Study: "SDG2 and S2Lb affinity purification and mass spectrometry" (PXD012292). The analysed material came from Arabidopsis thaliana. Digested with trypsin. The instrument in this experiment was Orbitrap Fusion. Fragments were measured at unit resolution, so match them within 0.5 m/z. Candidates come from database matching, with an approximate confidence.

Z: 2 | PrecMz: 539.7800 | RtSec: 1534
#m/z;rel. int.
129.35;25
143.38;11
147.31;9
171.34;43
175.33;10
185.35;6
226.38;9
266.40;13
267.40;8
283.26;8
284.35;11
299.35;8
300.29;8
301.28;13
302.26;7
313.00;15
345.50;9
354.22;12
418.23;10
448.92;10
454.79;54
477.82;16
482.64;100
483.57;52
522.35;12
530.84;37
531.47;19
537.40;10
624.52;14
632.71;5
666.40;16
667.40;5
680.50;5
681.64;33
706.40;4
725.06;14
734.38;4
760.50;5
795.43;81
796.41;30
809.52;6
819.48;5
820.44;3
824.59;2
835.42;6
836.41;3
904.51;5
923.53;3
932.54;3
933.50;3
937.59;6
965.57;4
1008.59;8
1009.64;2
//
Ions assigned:
530.84	p-H2O++
796.41	y8
313.00	y6++
624.52	y6
301.28	y3
354.22	b4
418.23	y9-H2O++
147.31	y1
226.38	b2
835.42	y9-H2O
760.50	b8-H2O
904.51	a10
Sequence: QPGATPPEPGK (secure, 98%)
Molecular formula: C47H75N13O16; Calculated mass: 1077.5455 Da; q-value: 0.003; Specificity: one end was not made by the enzyme; Stretches of unproven order: Q1-P2, P6-E8, P9-G10